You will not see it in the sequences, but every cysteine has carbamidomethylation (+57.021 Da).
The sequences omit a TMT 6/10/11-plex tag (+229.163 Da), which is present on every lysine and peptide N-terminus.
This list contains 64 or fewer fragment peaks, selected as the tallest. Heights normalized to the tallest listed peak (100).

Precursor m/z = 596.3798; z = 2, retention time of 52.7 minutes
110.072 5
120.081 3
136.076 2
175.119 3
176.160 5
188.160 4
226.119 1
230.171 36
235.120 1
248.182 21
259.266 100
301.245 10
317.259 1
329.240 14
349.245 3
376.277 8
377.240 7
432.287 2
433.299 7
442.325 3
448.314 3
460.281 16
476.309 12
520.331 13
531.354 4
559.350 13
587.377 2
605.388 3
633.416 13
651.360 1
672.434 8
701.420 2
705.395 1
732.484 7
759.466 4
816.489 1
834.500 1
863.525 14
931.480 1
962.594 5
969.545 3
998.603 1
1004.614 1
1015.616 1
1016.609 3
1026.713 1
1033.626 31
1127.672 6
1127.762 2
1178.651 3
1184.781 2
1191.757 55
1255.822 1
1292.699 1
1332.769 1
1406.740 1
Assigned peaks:
m/z 230.171: cleaved tag
m/z 301.245: a1
m/z 329.240: b1
m/z 376.277: y1
m/z 432.287: a2
m/z 433.299: y2
m/z 460.281: b2
m/z 520.331: y3
m/z 531.354: a3
m/z 559.350: b3
m/z 587.377: p-18(2+)
m/z 633.416: y4
m/z 672.434: b4
m/z 732.484: y5
m/z 759.466: b5
m/z 816.489: b6
m/z 863.525: y6
m/z 1191.757: p
Top candidate: VMVISGK
Reliability: high
PTMs: only the fixed ones; Calculated monoisotopic mass: 1190.7463 Da; Share of listed intensity explained: 48%; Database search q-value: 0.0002

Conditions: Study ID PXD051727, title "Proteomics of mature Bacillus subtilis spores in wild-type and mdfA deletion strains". The origin of the sample is Bacillus subtilis PY79. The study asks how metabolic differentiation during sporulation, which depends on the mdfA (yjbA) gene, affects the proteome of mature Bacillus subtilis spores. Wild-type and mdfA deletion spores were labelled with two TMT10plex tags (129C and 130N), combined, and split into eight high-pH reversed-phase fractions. Sample conditions: strain: PY79; material: mature spores; extract: high pH reversed-phase peptide fraction; fraction: 7. Digestion enzyme: trypsin. For these measurements the instrument was Orbitrap Fusion.